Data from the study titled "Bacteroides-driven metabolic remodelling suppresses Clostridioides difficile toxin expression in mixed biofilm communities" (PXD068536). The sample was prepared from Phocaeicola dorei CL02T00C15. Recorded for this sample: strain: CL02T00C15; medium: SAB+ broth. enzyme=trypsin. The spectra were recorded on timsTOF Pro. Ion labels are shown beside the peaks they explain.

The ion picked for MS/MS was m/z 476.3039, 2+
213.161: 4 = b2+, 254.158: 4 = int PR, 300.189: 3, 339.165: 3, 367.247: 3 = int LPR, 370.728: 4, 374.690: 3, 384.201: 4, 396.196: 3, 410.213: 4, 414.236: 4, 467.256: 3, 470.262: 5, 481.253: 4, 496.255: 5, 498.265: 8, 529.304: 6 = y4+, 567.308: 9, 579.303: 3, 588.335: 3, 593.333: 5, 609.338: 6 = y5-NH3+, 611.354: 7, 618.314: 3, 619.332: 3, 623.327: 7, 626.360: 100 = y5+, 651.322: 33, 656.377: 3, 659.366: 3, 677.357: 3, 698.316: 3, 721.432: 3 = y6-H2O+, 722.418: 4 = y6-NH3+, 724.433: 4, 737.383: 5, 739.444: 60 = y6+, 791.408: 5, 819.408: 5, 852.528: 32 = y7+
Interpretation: VLLPRPEK (99%)
Chemical formula: C44H78N12O11
Matched intensity: 58%
Cleavages seen: 4 of 7
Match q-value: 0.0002
From protein: Polyribonucleotide nucleotidyltransferase (pnp, A0AA37KL73)
Protein's organism: Phocaeicola dorei
Neutral mass: 950.593 Da
Order taken from the database: R5-K8